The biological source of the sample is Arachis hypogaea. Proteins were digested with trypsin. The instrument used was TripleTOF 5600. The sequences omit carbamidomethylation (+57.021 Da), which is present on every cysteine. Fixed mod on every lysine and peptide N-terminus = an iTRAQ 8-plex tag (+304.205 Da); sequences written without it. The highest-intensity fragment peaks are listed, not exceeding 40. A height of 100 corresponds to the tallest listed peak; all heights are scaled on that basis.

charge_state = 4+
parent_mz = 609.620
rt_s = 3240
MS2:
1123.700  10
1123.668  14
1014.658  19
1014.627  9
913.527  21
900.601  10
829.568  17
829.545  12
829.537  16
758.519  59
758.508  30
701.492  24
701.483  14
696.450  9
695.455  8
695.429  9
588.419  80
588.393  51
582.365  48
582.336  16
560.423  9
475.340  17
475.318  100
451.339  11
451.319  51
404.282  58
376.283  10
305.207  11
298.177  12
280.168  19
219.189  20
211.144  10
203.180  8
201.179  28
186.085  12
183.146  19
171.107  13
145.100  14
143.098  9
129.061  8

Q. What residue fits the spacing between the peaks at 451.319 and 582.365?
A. Measured gap 131.046 versus residue mass 131.040: a match to methionine (M).

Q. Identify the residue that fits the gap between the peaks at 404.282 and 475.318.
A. Observed 71.036, residue mass 71.037, matched to alanine (A).

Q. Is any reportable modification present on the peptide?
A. None to report.

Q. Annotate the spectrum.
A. 451.319 -> y1 | 582.365 -> y2 | 695.455 -> y3 | 913.527 -> y5 | 1123.668 -> y7 | 404.282 -> b1 | 475.318 -> b2 | 588.393 -> b3 | 701.483 -> b4 | 758.508 -> b5 | 829.545 -> b6 | 1014.627 -> b9 | 376.283 -> a1 | 211.144 -> internal-PL | 280.168 -> internal-PLS-H2O | 298.177 -> internal-PLS

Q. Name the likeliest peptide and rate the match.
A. VAILGAAGGIGQPLSMLMK
Reliability: confident